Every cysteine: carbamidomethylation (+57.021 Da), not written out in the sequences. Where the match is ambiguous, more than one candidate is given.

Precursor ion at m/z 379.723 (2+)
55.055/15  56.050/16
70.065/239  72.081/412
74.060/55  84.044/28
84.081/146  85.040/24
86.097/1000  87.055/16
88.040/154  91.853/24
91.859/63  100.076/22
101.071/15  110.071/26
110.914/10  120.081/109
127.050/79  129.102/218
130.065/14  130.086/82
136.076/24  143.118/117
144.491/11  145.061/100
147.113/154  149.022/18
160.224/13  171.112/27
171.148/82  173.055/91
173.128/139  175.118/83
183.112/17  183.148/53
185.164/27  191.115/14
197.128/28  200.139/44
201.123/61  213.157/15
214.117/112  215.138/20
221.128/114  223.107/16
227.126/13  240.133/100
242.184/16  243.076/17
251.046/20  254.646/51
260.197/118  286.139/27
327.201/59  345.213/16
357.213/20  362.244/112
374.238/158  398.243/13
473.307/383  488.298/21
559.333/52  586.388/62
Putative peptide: DGLVNLK (prob. 0.99)
Chemical formula: C33H59N9O11 | Calculated mass: 757.4334 Da | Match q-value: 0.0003 | Taxon: Saccharomyces cerevisiae | Observed mass: 757.431 Da
Ions assigned:
72.081	immonium V
84.081	immonium K-NH3
86.097	immonium L/I
87.055	immonium N
88.040	a1
129.102	y1-H2O
130.086	y1-NH3
143.118	int(GL-CO)
145.061	a2
147.113	y1
171.112	int(GL)
173.055	b2
185.164	int(LV-CO)
213.157	int(LV)
214.117	int(VN)
242.184	y2-H2O
260.197	y2
286.139	b3
327.201	int(LVN)
357.213	y3-NH3
374.238	y3
473.307	y4
586.388	y5

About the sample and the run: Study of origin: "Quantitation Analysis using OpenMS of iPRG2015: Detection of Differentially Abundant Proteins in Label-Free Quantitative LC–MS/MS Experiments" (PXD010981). Derived from Saccharomyces cerevisiae. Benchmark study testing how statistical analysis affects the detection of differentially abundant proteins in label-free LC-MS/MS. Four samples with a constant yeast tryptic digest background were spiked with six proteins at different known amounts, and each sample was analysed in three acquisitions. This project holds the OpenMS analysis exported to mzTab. The sample: strain: S288c (ATCC 204508); material: tryptic digest of whole cells with spiked-in protein digests; spike-in mixture: sample 1. The sample was digested using trypsin. Setup: Q Exactive, HCD.